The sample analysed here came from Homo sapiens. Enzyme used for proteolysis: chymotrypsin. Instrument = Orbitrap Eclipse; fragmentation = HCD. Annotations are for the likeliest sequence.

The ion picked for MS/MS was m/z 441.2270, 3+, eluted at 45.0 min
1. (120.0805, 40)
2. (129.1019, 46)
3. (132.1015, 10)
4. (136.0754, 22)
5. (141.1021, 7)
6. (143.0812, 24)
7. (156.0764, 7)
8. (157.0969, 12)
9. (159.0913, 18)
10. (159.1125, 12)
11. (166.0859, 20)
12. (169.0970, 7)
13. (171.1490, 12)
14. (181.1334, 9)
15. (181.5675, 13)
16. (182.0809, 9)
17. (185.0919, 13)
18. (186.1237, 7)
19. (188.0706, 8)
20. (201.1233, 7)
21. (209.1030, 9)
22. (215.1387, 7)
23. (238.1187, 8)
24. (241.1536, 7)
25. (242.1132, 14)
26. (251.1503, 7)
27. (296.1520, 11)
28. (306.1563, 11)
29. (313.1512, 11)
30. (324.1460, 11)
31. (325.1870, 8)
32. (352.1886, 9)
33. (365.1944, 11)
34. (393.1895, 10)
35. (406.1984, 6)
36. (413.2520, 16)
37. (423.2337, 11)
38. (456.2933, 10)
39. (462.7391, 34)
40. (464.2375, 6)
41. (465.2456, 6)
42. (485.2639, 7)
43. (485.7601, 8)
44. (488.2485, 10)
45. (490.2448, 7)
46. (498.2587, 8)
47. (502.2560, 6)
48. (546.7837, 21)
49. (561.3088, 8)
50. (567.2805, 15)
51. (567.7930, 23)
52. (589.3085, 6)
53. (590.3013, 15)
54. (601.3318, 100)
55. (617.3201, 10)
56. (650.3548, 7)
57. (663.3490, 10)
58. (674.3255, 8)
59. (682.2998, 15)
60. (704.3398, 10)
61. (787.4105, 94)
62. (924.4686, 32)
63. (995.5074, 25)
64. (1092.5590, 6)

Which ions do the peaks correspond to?
y5 at 601.3318; y6 at 787.4105; y7^2 at 462.7391; y7 at 924.4686; y8 at 995.5074; b2 at 143.0812; y9^2 at 546.7837; immonium W at 159.0913; y10^2 at 590.3013; SP internal at 185.0919; SP-CO internal at 157.0969; HW-CO internal at 296.1520; HW internal at 324.1460; PAH internal at 306.1563; y1 at 132.1015; SPAH internal at 393.1895; AH internal at 209.1030; y8^2 at 498.2587; PA internal at 169.0970; y2-H2O at 201.1233; PA-CO internal at 141.1021; y9 at 1092.5590

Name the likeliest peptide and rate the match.
AASPAHWPRESL
Confidence in the match: 0.99

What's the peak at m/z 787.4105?
m/z 787.4105 = y6; the last 6 residues (WPRESL), charge 1+.

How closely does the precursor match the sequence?
Since the calculated m/z is 441.2264, the error works out to +1.3 ppm.

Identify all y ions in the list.
y1, y5, y6, y7, y8, y9 and y10.

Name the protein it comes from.
Ganglioside-induced differentiation-associated protein 1-like 1 (GDAP1L1, Q96MZ0), residues 36 to 47.